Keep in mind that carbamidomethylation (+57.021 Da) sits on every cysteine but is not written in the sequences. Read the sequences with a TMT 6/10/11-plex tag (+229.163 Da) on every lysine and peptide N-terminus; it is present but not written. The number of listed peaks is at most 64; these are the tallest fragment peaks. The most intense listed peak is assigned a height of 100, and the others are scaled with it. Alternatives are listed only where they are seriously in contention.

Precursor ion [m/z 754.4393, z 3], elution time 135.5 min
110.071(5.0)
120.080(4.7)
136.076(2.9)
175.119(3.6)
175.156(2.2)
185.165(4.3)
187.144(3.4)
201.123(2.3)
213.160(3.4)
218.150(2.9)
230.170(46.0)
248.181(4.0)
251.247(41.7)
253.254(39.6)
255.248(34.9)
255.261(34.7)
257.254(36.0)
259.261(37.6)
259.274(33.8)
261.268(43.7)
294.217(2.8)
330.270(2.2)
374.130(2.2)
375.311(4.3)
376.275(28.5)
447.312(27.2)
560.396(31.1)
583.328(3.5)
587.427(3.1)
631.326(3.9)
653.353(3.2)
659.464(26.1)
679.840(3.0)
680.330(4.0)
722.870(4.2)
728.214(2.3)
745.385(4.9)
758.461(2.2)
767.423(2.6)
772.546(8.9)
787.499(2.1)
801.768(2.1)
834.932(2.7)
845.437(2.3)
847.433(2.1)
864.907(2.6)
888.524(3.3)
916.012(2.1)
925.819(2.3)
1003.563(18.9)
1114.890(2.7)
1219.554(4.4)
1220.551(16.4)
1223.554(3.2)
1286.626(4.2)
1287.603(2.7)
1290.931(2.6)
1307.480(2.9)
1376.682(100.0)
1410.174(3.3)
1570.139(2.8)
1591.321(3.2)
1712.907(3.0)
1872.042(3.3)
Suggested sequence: KWDDSGNDIIVLAK, 0.99
Modifications: only the fixed ones; Molecular formula: C94[13C]12H172N21[15N]3O29; Mass error: -3.3 ppm; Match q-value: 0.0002; Taxon: Mytilus galloprovincialis; Precursor neutral mass: 2260.296 Da; Stretches of unproven order: W2-D4, S5-N7
Annotation:
  1376.682 b8
  230.170 cleaved tag
  560.396 y3
  376.275 y1
  447.312 y2
  659.464 y4
  1003.563 b4
  772.546 y5
  745.385 b9^2
  680.330 b8-NH3^2
  631.326 b7^2
  587.427 b1
  679.840 b8-H2O^2
  294.217 b1^2
  374.130 int. DSGN

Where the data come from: Species: Mytilus galloprovincialis. Sample conditions: material: oocytes; multiplexed conditions: seawater control, DMSO 1.5 M, ethylene glycol 1.5 M, each cryoprotectant with flash freezing or monitored slow freezing; fraction: 5. Peptides were generated by digestion with trypsin. Source instrument: LTQ Orbitrap Elite.